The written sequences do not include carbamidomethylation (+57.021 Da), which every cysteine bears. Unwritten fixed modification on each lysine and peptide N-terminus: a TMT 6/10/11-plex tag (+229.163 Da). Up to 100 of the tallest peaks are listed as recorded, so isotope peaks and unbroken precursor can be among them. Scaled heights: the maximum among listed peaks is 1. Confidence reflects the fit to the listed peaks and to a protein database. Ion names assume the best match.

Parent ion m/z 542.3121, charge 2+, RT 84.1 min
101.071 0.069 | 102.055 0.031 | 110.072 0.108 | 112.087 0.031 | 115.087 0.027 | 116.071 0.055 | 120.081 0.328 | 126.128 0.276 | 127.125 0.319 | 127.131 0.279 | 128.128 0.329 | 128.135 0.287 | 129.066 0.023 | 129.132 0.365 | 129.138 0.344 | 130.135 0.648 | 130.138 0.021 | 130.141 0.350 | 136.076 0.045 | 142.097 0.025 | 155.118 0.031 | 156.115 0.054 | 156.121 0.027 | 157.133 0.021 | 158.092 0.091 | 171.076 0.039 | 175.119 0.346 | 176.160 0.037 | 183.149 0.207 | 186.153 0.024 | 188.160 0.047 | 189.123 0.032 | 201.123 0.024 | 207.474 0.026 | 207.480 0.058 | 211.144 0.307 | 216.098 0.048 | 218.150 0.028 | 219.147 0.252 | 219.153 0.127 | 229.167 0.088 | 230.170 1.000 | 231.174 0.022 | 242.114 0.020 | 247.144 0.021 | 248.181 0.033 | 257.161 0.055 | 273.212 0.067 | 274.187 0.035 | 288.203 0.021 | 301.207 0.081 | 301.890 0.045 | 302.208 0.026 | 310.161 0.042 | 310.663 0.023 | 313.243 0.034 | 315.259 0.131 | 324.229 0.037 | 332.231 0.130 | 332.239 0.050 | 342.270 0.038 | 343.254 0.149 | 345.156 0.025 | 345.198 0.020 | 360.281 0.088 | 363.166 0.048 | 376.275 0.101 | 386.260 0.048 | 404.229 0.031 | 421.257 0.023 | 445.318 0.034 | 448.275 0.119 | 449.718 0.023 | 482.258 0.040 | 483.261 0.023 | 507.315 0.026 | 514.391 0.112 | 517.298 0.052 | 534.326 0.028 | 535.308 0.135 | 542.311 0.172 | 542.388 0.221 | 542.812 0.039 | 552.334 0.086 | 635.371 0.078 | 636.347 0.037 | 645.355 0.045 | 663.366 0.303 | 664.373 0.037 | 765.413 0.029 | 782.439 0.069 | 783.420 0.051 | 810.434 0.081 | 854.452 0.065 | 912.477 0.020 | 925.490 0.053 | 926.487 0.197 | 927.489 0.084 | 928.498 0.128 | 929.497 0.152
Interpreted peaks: 101.071 Imm-Q, 112.087 Imm-R-NH3, 120.081 Imm-F, 126.128 reporter ion, 127.125 reporter ion, 127.131 reporter ion, 128.128 reporter ion, 128.135 reporter ion, 129.132 reporter ion, 129.138 reporter ion, 130.135 reporter ion, 130.138 reporter ion, 130.141 reporter ion, 158.092 y(1)-NH3+, 175.119 y(1)+, 230.170 tag ion, 231.174 tag ion iso1, 257.161 y(2)-NH3+, 273.212 a(1)+, 274.187 y(2)+, 301.207 b(1)+, 302.208 b(1)+ iso1, 310.161 y(5)-NH3++, 310.663 y(5)-NH3++ iso1, 345.156 internal FSQ-H2O, 363.166 internal FSQ, 404.229 y(3)-NH3+, 421.257 y(3)+, 448.275 b(2)+, 507.315 a(3)+, 517.298 b(3)-H2O+, 535.308 b(3)+, 542.311 parent++, 542.812 parent++ iso1, 635.371 a(4)+, 636.347 y(5)+, 645.355 b(4)-H2O+, 663.366 b(4)+, 664.373 b(4)+ iso1, 782.439 a(5)+, 783.420 y(6)+, 810.434 b(5)+
Possible peptides:
1. AFSQFVR 99%
Modified residues: only the fixed ones
Elemental formula: C48[13C]4H79N12[15N]O12
Protein: Chromodomain-helicase-DNA-binding protein 4 (Chd4, Q6PDQ2)
Observed mass: 1082.610 Da

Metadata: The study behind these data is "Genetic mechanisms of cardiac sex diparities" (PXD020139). Organism: Mus musculus. Recorded for this sample: material: heart; mixed conditions: sexes and strains or genotypes in one TMT set; fraction: 3. The proteins were cleaved with trypsin. Instrument: Q Exactive HF (fragmentation by HCD).